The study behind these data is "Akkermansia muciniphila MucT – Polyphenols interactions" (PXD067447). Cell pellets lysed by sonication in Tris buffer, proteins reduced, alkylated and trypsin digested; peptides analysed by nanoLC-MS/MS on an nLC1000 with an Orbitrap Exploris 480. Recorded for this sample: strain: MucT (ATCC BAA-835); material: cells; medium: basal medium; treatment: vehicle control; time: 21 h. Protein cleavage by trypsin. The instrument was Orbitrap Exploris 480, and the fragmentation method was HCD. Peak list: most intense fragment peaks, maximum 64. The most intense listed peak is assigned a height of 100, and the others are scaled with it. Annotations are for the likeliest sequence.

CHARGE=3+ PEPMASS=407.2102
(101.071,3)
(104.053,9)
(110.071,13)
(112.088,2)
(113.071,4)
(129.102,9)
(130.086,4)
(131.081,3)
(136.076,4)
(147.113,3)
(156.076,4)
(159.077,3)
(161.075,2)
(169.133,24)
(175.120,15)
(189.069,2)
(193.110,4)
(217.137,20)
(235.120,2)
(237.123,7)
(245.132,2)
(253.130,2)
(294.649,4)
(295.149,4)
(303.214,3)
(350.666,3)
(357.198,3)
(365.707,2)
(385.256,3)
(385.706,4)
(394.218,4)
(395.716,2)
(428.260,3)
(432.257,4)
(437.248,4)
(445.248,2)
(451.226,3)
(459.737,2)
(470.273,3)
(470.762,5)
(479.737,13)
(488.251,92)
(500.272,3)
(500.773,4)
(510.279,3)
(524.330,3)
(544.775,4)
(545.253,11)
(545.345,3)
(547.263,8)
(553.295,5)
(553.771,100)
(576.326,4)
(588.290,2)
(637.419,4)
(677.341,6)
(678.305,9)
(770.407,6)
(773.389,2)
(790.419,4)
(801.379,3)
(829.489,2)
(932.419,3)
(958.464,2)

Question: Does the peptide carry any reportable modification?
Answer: Modifications to report: none.

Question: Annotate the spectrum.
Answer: 175.120 (y1), 437.248 (y3), 365.707 (y5^2), 394.218 (y6^2), 459.737 (y7^2), 488.251 (y8^2), 553.771 (y9^2), 245.132 (b2), 576.326 (y4-NH3), 357.198 (y5-NH3^2), 770.407 (y6-NH3), 385.706 (y6-NH3^2), 451.226 (y7-NH3^2), 958.464 (y8-NH3), 479.737 (y8-NH3^2), 545.253 (y9-NH3^2), 217.137 (a2), 161.075 (int(MG-CO)), 189.069 (int(MG)), 104.053 (Imm-M), 110.071 (Imm-H), 112.088 (Imm-R-NH3), 136.076 (Imm-Y)

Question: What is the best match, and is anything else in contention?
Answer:
#1 IMGMGHRVYR, probability 0.99

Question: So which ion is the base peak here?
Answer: Ion: y9^2. m/z: 553.771. Corresponds to the last 9 residues (MGMGHRVYR), charge 2+.

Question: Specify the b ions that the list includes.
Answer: b2.

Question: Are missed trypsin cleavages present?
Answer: The missed-cleavage count is 1, with no cut after R7.

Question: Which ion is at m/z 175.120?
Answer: Assignment for m/z 175.120: y1, i.e. the last residue (R), charge 1+.